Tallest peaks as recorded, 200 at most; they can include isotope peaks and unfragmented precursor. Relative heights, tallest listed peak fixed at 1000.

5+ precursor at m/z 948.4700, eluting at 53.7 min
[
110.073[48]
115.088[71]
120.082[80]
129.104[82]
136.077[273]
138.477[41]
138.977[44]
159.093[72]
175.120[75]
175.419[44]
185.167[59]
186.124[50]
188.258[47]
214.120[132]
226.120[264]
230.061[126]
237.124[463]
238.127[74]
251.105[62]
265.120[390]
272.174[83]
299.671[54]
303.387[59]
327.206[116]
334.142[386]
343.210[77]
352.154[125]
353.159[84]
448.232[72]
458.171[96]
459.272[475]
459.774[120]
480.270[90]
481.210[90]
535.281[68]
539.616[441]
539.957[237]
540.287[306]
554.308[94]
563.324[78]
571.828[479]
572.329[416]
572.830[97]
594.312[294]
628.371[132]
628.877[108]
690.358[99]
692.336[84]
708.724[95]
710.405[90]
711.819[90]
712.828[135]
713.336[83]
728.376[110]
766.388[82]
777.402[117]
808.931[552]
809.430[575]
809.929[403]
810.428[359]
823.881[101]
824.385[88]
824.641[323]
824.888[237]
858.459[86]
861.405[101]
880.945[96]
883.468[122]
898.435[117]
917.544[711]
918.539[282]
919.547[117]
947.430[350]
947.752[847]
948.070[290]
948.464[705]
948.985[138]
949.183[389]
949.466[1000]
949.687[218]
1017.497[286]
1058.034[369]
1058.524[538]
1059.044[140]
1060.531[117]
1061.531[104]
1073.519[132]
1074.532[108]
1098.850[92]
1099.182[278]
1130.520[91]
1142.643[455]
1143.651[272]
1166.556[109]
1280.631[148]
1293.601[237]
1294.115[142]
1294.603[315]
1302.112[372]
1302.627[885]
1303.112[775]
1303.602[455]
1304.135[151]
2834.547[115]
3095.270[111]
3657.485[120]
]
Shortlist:
* [+42.0106]-FRLLGTPTEETWPGVTAFSEFRTYSFPC[+57.0215]YLPQPLINHAPR	0.90
Mods: acetylation on the N-terminus and carbamidomethylation on C28 | Elemental formula: C221H321N55O60S | Error: -7.2 ppm | Bonds covered: 10 of 39 | From protein: Cyclin-dependent kinase 18 (CDK18, Q07002) | Position in protein: 354-393
Matched peaks: 110.073 Imm-H, 120.082 Imm-F, 136.077 Imm-Y, 159.093 Imm-W, 175.120 y1, 272.174 y2, 334.142 int(TYS-H2O), 343.210 y3, 352.154 int(TYS), 459.272 b3, 480.270 y4, 571.828 y10^2+, 572.329 y10^2+ 13C, 572.830 y10^2+ 13C2, 594.312 y5, 628.371 y11^2+, 628.877 y11^2+ 13C, 728.376 b12-H2O^2+, 777.402 y19^3+, 917.544 y8, 1058.034 b19-H2O^2+, 1058.524 b19-NH3^2+, 1142.643 y10, 1143.651 y10 13C

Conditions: Sample species: Homo sapiens. Precursors were fragmented using HCD.